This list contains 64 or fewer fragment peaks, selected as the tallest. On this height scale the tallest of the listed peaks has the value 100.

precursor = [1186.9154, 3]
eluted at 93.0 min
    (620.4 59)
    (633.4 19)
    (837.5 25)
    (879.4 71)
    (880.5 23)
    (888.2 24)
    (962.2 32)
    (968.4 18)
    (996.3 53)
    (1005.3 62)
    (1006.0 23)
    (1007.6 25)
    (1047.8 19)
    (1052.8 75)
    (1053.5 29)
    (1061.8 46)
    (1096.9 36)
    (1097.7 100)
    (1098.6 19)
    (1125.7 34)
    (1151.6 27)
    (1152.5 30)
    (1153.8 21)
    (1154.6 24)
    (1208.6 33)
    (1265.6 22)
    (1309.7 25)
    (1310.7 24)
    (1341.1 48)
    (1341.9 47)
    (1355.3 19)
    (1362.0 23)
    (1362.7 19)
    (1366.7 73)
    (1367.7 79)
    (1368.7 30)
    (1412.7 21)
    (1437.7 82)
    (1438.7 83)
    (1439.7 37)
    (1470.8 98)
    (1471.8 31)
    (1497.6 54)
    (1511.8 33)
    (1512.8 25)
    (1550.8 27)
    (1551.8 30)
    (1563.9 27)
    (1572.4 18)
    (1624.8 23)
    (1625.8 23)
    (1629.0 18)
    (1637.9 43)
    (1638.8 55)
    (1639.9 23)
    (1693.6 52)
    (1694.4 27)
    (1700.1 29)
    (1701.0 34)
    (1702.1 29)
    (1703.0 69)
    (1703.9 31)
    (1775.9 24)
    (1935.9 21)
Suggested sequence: [TMTpro]-EADGSDSLEGFVLC[Carbamidomethyl]HSIAGGTGSGLGSYLLER [firm]
PTMs: a TMTpro tag on the N-terminus and carbamidomethylation on C14
Chemical formula: C146[13C]7H241N39[15N]2O54S
Error: -0.7 ppm
Explained intensity: 46%
Backbone bonds with an ion: 16 of 31
Precursor neutral mass: 3557.724 Da
Order not fixed by the main ion series: E1-D3, G4-D6, S7-E9, G20-T21, G22-S23, G24-L25, G26-R32
What each peak is:
837.5: y7
1007.6: y9
1151.6: y11
1309.7: y13
1366.7: y14
1437.7: y15
1550.8: y16
1637.9: y17
888.2: y18 2+
968.4: y19 2+
1341.1: y26 2+
620.4: b3
879.4: b6
1208.6: b9
1265.6: b10
633.4: b10 2+
1412.7: b11
1511.8: b12
1624.8: b13
1005.3: b16 2+
1061.8: b17 2+
1096.9: b18 2+
1125.7: b19 2+
1362.0: b25 2+
880.5: b6 isotope
1310.7: y13 isotope
1438.7: y15 isotope
1512.8: b12 isotope
1551.8: y16 isotope
1625.8: b13 isotope

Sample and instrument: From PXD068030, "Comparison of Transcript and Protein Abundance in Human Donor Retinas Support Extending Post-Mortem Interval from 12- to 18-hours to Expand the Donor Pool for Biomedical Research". Species sampled: Homo sapiens. The proteins were cleaved with trypsin. How were the spectra acquired? On Orbitrap Eclipse, using CID. The fragment scans are low resolution (about ±0.5 m/z).